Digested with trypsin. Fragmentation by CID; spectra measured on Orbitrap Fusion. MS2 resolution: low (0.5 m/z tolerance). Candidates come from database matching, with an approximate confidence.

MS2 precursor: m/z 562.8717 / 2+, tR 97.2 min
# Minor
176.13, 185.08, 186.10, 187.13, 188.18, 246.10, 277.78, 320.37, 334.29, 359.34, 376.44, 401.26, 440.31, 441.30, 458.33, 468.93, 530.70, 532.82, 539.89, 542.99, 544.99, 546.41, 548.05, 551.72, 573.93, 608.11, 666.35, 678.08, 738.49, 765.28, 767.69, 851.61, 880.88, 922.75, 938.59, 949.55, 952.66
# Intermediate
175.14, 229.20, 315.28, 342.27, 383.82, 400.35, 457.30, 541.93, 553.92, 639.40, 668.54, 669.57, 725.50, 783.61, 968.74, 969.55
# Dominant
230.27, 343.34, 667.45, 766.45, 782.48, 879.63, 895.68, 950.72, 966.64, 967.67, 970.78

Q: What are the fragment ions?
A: y1 +R 175.14; y2 +A 246.10; y3 +L 359.34; y7 725.50; y8 +G 782.48; b1 +(+229.16)-L 343.34; b2 +G 400.35; b3 +G 457.30; b5 +PI 667.45; b6 +V 766.45; b7 +L 879.63; b8 +A 950.72; y2-NH3 229.20; y3-NH3 342.27; y4-NH3 441.30; a1 315.28; a6 738.49; a7 851.61; p-H2O++ 553.92; b2 isotope 401.26; y8 isotope 783.61

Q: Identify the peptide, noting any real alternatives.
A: {"(+229.16)-LGGPIVLAR": "99%"}

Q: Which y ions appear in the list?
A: y1, y2, y3, y7 and y8.

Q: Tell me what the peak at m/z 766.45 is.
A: m/z 766.45 is due to b6, that is, the first 6 residues (LGGPIV), charge 1+.

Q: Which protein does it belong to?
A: Aladin (PAPYR_3242, A0ABQ8UN41), residues 559 to 567.

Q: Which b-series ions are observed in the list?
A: b1, b2, b3, b5, b6, b7 and b8.